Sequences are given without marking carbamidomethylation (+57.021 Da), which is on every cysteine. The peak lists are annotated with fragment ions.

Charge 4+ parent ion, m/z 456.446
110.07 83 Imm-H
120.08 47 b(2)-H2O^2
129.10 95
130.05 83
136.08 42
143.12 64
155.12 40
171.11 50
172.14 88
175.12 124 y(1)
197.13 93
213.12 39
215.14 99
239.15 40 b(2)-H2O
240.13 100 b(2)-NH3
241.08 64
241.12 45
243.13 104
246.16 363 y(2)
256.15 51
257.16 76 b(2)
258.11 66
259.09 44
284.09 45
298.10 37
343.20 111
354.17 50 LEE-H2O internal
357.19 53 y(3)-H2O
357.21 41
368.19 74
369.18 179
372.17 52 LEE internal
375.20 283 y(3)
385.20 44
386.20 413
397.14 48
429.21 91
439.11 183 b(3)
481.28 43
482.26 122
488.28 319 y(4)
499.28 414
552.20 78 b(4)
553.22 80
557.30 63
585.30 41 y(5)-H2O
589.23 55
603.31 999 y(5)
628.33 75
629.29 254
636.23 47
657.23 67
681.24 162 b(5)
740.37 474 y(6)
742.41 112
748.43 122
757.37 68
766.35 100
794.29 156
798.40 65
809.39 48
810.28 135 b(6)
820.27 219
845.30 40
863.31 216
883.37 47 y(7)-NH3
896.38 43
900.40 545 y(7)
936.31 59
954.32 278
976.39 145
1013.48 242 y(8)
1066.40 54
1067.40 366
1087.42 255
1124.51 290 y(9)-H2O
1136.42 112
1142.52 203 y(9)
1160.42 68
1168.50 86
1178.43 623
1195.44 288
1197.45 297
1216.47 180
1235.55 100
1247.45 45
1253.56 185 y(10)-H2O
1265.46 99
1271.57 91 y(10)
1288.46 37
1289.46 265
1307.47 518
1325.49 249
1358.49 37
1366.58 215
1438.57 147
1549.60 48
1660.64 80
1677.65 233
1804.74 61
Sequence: KQELEEICHDLEAR with an iron(III) ion in place of three protons (+52.911 Da) (unlocalised), probability 90%
Protein: Myosin-9 (Myh9, Q8VDD5); Protein positions: 910-923; Observed mass: 1821.755 Da

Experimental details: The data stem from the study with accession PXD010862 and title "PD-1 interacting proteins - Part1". The sample material stems from Mus musculus. Enzyme used for proteolysis: trypsin. Instrument used: Orbitrap Fusion Lumos. Fragment m/z values are singly charged equivalents where a charge could be assigned, and as recorded otherwise.